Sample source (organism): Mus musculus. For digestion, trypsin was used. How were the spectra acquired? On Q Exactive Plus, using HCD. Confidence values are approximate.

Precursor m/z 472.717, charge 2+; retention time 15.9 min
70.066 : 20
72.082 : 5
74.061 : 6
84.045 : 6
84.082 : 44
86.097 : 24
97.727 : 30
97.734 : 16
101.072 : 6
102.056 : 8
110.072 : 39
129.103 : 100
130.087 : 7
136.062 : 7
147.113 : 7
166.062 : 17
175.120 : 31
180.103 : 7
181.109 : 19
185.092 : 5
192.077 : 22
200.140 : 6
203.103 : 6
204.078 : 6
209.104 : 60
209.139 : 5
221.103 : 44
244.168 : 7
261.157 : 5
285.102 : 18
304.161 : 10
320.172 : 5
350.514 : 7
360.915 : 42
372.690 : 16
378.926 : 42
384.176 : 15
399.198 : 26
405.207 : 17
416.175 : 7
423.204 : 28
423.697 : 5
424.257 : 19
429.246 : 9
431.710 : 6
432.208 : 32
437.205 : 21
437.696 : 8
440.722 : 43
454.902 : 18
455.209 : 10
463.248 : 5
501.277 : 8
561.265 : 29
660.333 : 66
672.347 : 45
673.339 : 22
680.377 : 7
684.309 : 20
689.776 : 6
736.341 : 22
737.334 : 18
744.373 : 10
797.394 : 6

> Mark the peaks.
72.082 is imm(V), 84.045 is imm(E-18), 101.072 is imm(Q), 102.056 is imm(E), 110.072 is imm(H), 175.120 is y1, 221.103 is b2-64, 285.102 is b2, 304.161 is y2, 320.172 is b3-64, 399.198 is y6^2+, 440.722 is parent-64^2+, 561.265 is y4, 660.333 is y5, 797.394 is y6

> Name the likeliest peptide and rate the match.
M[+15.9949]HVEQER, probability 99%

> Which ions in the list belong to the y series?
y1, y2, y4, y5 and y6.

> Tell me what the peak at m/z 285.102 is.
Identity of m/z 285.102: b2 - the first 2 residues (MH), charge 1+.

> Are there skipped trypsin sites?
It has none.

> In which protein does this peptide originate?
Scaffold attachment factor B1 (Safb, D3YXK2), residues 695 to 701.